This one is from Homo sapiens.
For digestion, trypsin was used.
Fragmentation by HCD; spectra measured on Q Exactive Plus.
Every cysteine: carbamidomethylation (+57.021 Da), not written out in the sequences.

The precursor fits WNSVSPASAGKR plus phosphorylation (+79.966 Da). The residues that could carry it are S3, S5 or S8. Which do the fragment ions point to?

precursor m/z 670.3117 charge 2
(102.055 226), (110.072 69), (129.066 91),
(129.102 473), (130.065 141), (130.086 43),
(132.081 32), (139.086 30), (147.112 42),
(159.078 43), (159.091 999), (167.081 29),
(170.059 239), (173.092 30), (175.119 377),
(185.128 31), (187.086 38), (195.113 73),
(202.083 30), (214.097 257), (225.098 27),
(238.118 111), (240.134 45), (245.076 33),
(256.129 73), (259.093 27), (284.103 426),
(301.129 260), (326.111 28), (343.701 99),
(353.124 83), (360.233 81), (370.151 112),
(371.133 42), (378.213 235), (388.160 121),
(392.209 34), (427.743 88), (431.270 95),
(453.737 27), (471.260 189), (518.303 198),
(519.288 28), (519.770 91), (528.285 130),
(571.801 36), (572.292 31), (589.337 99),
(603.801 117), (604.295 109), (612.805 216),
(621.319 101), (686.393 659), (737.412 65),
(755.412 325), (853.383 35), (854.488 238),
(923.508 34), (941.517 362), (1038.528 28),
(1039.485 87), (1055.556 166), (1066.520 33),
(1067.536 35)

Judged by b3 at 388.160 and y8 at 853.383, the fit is to S5 and not to S3. What is seen for y7++ at 343.701, y5 at 518.303 and y7 at 686.393 fits S5 and does not fit S8. The answer is S5, corresponding to WNSVS[Phospho]PASAGKR.

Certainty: almost certain
Peak annotations:
int. AG 129.066
Imm-W 159.091
y1 175.119
int. NS 202.083
int. PAS-H2O 238.118
int. PAS 256.129
b2-NH3 284.103
b2 301.129
y7++ 343.701
y3 360.233
b3-H2O 370.151
b3-NH3 371.133
y8-H3PO4++ 378.213
b3 388.160
y9-H3PO4++ 427.743
y4 431.270
y10-H3PO4++ 471.260
y5 518.303
y11-H3PO4++ 528.285
y6 589.337
precursor-H3PO4++ 621.319
y7 686.393
y8-H3PO4 755.412
y8 853.383
y9-H3PO4 854.488
y10-H3PO4 941.517
y10 1039.485
y11-H3PO4 1055.556
b11-H3PO4 1067.536